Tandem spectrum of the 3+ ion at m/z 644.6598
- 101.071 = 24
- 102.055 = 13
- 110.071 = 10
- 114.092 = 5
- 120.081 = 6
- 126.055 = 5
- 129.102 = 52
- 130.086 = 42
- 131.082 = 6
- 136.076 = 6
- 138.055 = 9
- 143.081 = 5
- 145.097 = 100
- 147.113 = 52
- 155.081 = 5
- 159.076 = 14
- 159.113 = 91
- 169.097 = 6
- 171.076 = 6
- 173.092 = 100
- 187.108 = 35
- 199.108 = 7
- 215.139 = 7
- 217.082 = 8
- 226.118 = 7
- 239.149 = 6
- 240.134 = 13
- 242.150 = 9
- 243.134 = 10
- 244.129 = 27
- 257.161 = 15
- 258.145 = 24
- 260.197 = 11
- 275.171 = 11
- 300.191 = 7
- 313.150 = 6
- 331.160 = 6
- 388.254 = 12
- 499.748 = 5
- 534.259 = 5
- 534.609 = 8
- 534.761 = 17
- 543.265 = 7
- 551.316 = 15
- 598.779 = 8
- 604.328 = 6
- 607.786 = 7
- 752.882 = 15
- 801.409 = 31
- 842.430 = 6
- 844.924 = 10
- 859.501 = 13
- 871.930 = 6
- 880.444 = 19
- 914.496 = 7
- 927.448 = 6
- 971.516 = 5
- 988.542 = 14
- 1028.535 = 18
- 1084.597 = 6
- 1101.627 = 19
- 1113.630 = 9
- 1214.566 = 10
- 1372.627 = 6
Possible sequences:
1. TAASPGAERTVSEASELQK - 0.90
Mods: none
Precursor mass error: -1.0 ppm
Matched intensity: 73%
Bonds covered: 8 of 18
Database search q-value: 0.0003
Protein match: G patch domain-containing protein 8 (Gpatch8, A2A6A1)
Species: Mus musculus
Stretches of unproven order: T1-A2, G6-A14, S15-E16
Fragment annotation:
| m/z | ion |
|---|---|
| 101.071 | Imm-Q |
| 102.055 | Imm-E |
| 129.102 | y1-H2O |
| 130.086 | y1-NH3 |
| 131.082 | internal AS-CO |
| 143.081 | internal AA |
| 145.097 | a2 |
| 147.113 | y1 |
| 155.081 | b2-H2O |
| 159.076 | internal AS |
| 159.113 | internal VS-CO |
| 169.097 | internal VS-H2O |
| 173.092 | b2 |
| 187.108 | internal VS |
| 215.139 | internal EL-CO |
| 217.082 | internal SE |
| 226.118 | b3-H2O |
| 242.150 | internal LQ |
| 243.134 | internal EL |
| 244.129 | b3 |
| 257.161 | y2-H2O |
| 258.145 | y2-NH3 |
| 275.171 | y2 |
| 313.150 | b4-H2O |
| 331.160 | b4 |
| 388.254 | y3 |
| 604.328 | y5 |
| 752.882 | y14(2+) |
| 801.409 | y15(2+) |
| 844.924 | y16(2+) |
| 871.930 | y17-NH3(2+) |
| 880.444 | y17(2+) |

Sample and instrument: Taxonomy: Mus musculus. Digestion: trypsin. Fragmentation method: HCD.